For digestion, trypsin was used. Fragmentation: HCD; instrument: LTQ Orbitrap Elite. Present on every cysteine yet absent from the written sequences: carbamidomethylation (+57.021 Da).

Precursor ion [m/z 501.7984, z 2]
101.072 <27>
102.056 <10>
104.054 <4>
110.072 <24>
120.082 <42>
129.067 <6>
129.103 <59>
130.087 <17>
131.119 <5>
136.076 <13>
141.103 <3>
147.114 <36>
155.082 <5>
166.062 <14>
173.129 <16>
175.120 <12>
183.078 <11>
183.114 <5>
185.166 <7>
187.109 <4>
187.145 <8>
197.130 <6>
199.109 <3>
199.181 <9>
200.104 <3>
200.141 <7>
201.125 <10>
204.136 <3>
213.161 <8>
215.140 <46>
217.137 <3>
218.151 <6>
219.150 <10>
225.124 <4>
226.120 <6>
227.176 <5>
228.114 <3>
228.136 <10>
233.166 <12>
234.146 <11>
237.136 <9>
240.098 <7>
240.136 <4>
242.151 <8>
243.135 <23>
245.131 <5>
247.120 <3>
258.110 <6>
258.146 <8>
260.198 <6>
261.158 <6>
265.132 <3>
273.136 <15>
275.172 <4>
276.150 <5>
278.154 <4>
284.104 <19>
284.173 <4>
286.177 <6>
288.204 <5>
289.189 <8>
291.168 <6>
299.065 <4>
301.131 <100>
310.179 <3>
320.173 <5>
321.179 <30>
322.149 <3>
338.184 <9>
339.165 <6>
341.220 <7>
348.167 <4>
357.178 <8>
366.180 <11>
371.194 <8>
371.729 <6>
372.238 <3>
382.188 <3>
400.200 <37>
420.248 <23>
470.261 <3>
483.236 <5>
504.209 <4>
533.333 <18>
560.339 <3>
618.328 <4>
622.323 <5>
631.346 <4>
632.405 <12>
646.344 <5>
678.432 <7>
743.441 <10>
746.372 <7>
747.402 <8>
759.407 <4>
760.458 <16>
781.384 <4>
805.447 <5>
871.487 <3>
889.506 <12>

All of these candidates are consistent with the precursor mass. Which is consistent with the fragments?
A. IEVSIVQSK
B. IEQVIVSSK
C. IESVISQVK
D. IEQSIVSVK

B

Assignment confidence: 99%
Peak identities:
m/z 101.072: immonium Q
m/z 102.056: immonium E
m/z 129.103: y1-H2O+
m/z 130.087: y1-NH3+
m/z 147.114: y1+
m/z 215.140: a2+
m/z 225.124: b2-H2O+
m/z 234.146: y2+
m/z 243.135: b2+
m/z 321.179: y3+
m/z 341.220: int. QVI
m/z 357.178: int. EQV
m/z 371.194: b3+
m/z 371.729: y7-H2O++
m/z 420.248: y4+
m/z 470.261: b4+
m/z 533.333: y5+
m/z 632.405: y6+
m/z 743.441: y7-NH3+
m/z 760.458: y7+
m/z 871.487: y8-H2O+
m/z 889.506: y8+